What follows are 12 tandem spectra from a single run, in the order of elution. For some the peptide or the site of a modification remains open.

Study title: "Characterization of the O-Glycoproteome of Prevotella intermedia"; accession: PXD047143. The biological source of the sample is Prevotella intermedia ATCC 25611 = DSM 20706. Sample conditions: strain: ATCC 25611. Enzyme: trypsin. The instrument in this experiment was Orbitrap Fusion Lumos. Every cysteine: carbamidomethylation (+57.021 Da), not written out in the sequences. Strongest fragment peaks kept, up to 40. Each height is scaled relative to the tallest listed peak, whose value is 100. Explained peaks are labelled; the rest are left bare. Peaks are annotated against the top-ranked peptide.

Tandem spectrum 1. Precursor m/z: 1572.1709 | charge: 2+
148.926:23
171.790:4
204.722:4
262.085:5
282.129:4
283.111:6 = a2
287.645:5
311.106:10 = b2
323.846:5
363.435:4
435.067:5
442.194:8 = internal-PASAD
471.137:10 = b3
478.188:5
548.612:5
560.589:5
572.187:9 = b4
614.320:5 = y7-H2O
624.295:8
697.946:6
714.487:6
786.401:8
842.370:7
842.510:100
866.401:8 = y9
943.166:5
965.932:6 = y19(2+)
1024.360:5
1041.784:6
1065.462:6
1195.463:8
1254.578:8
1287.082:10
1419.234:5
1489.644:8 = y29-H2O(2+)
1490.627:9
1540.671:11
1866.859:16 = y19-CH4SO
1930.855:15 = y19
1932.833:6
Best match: M(ox)YCTPASADSIPSSQGQEDHVSM(ox)GANAATK
Chance of being right: 60%

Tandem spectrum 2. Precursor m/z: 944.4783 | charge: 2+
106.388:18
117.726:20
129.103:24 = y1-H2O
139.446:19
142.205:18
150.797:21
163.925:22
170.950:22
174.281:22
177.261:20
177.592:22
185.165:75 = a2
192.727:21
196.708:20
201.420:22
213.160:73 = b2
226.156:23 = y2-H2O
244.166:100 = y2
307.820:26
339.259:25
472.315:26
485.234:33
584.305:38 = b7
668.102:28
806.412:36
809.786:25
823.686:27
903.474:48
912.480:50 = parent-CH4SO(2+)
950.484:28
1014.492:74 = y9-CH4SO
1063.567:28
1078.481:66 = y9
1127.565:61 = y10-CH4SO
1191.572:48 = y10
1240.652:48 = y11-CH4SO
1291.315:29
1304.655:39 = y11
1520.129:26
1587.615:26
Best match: VLADGGALIMM(ox)SHM(ox)GKPK
Chance of being right: 40%
Also possible: VLADGGALIM(ox)M(ox)SHMGKPK, probability 25%; VLADGGALIM(ox)MSHM(ox)GKPK, probability 20%

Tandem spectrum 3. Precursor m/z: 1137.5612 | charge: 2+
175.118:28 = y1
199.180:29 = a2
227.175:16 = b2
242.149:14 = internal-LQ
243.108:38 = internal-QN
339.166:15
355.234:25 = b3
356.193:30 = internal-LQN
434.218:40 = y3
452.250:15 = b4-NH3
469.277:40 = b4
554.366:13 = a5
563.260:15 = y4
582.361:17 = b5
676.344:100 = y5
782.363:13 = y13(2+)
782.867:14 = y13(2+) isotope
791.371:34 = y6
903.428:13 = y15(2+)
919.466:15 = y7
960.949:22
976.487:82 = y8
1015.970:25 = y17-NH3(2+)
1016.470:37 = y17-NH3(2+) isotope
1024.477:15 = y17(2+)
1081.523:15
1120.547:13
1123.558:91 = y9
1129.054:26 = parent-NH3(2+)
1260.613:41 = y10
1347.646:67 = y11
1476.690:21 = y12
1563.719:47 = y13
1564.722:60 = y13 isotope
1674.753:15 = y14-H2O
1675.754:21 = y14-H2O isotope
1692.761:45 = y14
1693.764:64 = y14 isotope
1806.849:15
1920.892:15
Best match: LLQNIESESHFGKDLEMQR
Chance of being right: 99%
Chemical formula: C97H156N28O33S
Calculated mass: 2273.1110 Da

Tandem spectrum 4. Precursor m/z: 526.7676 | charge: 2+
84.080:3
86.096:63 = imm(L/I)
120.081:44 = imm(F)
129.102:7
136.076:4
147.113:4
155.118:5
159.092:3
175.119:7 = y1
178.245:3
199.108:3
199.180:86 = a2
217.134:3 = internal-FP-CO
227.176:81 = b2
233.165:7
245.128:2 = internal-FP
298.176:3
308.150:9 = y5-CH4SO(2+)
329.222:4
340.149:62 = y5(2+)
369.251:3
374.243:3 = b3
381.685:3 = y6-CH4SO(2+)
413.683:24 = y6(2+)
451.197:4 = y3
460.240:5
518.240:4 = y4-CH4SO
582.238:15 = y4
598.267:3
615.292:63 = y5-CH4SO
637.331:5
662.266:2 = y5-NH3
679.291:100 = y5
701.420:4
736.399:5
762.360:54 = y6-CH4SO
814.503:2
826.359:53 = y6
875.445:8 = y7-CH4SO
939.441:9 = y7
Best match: ILFPMM(ox)ER
Chance of being right: 95%
Chemical formula: C47H77N11O12S2
Calculated mass: 1051.5195 Da

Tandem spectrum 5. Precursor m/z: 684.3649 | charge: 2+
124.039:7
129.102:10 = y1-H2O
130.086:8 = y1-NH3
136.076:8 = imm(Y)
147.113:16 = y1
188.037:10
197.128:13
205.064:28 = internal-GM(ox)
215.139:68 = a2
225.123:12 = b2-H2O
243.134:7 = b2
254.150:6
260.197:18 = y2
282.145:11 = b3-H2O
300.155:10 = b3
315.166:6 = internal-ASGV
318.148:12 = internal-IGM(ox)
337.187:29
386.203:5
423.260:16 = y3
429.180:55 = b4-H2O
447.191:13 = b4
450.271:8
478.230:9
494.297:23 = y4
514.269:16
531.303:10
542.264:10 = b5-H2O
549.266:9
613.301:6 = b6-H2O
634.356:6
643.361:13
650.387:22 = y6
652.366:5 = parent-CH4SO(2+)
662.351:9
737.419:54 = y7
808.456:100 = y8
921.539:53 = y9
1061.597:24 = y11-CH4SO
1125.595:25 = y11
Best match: EIGM(ox)IASGVAYIK
Chance of being right: 99%
Chemical formula: C61H102N14O19S
Calculated mass: 1366.7166 Da

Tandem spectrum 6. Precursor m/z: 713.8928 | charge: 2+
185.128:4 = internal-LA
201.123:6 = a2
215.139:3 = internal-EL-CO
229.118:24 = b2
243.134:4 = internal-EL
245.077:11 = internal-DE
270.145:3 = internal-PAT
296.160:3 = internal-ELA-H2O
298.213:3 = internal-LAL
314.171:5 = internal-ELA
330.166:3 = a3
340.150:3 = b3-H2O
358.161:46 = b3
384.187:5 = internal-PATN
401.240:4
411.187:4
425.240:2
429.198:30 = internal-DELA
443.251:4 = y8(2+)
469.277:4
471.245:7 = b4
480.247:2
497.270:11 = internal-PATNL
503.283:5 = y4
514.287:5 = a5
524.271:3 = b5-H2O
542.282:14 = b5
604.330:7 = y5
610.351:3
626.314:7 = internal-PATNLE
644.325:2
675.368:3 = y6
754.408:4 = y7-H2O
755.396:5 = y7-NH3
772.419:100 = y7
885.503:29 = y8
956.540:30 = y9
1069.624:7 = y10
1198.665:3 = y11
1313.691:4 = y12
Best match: IDELALPATNLEK
Chance of being right: 99%
Chemical formula: C63H107N15O22
Calculated mass: 1425.7715 Da

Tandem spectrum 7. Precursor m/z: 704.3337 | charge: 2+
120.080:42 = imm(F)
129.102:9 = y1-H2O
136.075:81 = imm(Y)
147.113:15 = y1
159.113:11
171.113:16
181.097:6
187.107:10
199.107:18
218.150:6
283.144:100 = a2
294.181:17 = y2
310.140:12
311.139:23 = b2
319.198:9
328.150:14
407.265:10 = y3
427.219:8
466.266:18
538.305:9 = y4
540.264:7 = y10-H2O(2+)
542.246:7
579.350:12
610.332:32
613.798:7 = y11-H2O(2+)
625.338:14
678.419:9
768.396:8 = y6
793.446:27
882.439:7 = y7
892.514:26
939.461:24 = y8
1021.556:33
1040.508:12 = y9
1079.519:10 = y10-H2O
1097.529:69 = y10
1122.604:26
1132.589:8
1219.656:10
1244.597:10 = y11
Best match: YFGTGNETMLFK
Chance of being right: 99%
Chemical formula: C65H94N14O19S
Calculated mass: 1406.6540 Da
Likely also present: VSPTEVDVIFTAK, charge 2, m/z 703.38; its peaks: b2 187.11 | y2 218.15 | y3 319.20 | y4 466.27 | y5 579.35 | y6 678.42 | y7 793.45 | y8 892.51 | y9 1021.56 | y10 1122.60 | y11 1219.66

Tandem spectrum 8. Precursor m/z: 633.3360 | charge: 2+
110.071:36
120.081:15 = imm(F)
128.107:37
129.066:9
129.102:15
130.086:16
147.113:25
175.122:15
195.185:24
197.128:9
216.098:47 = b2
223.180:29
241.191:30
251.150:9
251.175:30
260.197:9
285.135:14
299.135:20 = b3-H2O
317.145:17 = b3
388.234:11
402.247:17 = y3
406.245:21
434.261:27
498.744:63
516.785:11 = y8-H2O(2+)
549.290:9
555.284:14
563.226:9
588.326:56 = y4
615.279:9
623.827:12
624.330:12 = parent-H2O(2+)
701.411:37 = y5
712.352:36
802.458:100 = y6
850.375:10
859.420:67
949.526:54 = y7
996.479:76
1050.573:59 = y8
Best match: TNTFTLWNLR
Chance of being right: 99%
Chemical formula: C58H88N16O16
Calculated mass: 1264.6564 Da

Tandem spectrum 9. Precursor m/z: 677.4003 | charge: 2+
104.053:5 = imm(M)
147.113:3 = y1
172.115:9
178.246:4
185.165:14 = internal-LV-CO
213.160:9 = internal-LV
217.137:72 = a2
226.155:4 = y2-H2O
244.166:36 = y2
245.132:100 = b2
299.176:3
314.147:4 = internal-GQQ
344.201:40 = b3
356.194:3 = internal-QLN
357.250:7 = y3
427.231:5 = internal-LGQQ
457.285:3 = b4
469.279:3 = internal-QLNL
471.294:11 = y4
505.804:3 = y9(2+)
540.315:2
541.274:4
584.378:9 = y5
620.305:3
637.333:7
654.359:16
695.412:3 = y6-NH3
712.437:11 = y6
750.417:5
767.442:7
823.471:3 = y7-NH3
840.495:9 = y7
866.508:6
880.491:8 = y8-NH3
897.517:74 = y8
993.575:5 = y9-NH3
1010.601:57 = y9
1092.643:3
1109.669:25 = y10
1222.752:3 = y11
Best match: MLVLGQQLNLPK
Chance of being right: 99%
Chemical formula: C61H108N16O16S
Calculated mass: 1352.7850 Da

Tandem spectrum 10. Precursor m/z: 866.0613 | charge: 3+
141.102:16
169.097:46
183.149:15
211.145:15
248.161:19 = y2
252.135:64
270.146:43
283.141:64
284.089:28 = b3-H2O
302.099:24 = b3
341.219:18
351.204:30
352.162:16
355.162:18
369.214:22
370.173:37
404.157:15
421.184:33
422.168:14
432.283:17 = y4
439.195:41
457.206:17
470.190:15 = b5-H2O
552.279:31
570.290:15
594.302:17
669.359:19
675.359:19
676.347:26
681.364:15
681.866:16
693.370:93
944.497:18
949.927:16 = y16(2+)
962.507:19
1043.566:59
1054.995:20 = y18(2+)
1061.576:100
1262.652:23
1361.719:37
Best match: EGDVSPLYECGDNDHFMVVALTK
Chance of being right: 60%

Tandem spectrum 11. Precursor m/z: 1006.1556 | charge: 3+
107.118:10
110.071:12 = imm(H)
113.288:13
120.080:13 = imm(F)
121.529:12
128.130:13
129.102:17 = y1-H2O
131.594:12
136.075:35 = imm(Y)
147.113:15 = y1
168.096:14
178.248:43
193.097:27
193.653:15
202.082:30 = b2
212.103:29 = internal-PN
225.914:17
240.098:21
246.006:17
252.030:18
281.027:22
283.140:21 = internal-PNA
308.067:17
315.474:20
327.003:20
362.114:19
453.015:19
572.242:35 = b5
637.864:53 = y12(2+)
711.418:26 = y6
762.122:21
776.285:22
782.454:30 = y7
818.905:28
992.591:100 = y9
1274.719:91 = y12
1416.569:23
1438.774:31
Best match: SNNQQVM(ox)EQFLEDYPNAPLAHINSIK
Chance of being right: 90%
Chemical formula: C131H202N36O44S
Calculated mass: 3015.4396 Da

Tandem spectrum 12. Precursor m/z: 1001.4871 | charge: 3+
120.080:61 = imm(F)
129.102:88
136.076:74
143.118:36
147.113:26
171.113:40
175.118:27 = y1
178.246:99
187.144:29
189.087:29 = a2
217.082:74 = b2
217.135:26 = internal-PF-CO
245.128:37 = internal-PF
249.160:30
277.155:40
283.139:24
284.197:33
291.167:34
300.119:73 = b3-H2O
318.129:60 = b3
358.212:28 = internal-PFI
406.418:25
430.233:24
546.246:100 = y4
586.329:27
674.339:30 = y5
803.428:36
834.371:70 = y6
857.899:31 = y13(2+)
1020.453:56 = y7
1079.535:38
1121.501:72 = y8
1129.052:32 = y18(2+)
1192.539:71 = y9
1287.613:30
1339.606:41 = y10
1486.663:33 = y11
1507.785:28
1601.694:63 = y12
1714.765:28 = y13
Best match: TDTLSNNGKPFIIDFFATWCKPCNR
Chance of being right: 90%
Chemical formula: C134H200N36O39S2
Calculated mass: 3001.4215 Da